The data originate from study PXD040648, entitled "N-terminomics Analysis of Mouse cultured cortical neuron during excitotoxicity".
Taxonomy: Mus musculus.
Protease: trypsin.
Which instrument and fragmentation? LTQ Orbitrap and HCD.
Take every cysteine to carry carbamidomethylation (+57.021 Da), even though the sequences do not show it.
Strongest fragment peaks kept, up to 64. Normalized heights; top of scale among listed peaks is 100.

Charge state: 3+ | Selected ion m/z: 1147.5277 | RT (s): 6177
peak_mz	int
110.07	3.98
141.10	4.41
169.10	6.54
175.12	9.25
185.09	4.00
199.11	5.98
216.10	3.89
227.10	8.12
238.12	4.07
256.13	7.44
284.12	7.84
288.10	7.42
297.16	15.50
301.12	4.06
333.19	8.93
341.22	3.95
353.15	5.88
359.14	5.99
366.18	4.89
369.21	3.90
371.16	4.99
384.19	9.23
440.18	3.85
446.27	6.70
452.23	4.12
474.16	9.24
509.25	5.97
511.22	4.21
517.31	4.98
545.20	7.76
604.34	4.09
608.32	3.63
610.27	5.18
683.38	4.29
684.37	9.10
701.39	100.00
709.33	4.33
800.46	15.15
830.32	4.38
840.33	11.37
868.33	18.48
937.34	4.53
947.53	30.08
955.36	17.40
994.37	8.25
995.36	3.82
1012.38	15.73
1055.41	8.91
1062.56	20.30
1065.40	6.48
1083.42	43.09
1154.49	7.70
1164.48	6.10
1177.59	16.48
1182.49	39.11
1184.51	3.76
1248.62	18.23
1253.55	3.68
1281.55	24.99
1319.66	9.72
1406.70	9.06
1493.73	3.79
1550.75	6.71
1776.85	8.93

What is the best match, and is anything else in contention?
- [+42.0106]-MNADAEGHSGAVVPAQSPEGSSAADDFVPSALGTR	0.99

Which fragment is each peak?
701.39	y7
1083.42	b11
1182.49	b12
947.53	y9
1281.55	b13
1062.56	y10
868.33	b8
1248.62	y12
955.36	b9
1177.59	y11
1012.38	b10
297.16	internal-PAQ
800.46	y8
840.33	a8
1319.66	y13
175.12	y1
474.16	b4
384.19	internal-PAQS
684.37	y7-NH3
1406.70	y14
333.19	y3
1776.85	y18
994.37	b10-H2O
227.10	internal-PE
284.12	internal-PEG
545.20	b5
1154.49	a12
256.13	internal-PSA
288.10	b2
1550.75	y16
446.27	y4
169.10	internal-PA
1065.40	b11-H2O
1164.48	b12-H2O
359.14	b3
199.11	internal-PE-CO
371.16	internal-SPEG
517.31	y5
141.10	internal-PA-CO
683.38	y7-H2O
604.34	y6
238.12	internal-PSA-H2O
301.12	internal-NAD
185.09	internal-SP
110.07	immonium H
369.21	internal-PSAL
216.10	internal-QS
995.36	b10-NH3
1493.73	y15
1253.55	a13

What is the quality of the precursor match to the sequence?
The error is +0.8 ppm relative to the theoretical m/z of 1147.5268.

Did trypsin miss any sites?
No site was missed.

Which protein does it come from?
EEF1A lysine methyltransferase 2 (Eef1akmt2, Q9D853), residues 1 to 35.